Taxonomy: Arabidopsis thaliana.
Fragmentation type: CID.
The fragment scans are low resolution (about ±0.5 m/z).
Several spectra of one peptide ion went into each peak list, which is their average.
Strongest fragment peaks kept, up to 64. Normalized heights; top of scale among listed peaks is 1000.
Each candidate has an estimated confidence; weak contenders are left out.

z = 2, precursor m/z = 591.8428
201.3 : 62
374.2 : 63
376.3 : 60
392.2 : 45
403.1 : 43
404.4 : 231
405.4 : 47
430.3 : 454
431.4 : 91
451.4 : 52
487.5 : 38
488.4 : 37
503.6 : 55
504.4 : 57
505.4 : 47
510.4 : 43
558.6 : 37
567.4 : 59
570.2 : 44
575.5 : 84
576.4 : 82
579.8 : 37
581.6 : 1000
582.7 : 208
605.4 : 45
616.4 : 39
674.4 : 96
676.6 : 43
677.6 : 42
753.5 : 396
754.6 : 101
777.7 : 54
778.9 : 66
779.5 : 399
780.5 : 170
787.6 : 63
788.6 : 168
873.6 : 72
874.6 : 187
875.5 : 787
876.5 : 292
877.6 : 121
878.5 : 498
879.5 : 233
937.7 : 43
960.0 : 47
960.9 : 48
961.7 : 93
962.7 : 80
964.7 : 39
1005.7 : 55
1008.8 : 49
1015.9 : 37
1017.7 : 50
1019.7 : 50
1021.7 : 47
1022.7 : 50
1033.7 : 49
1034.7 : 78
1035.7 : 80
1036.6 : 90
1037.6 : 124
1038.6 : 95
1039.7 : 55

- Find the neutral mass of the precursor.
  Mass (neutral) 1181.671 Da, computed as (m/z − 1.00728) × 2.

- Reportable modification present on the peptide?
  Yes, an iTRAQ 8-plex tag on the N-terminus.

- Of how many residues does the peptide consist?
  8 residues in total.

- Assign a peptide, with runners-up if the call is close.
  1) [iTRAQ8plex]-VYADAIAR (prob. 95%)

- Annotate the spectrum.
  430.3 = y(4), 616.4 = y(6), 779.5 = y(7), 404.4 = b(1), 567.4 = b(2), 753.5 = b(4), 937.7 = b(6), 376.3 = a(1), 405.4 = b(1)+i, 431.4 = y(4)+i, 754.6 = b(4)+i, 780.5 = y(7)+i

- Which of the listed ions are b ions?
  b1, b2, b4 and b6.

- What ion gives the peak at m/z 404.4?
  m/z 404.4 corresponds to b(1), i.e. the first residue (V), charge 1+.

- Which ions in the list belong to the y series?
  y4, y6 and y7.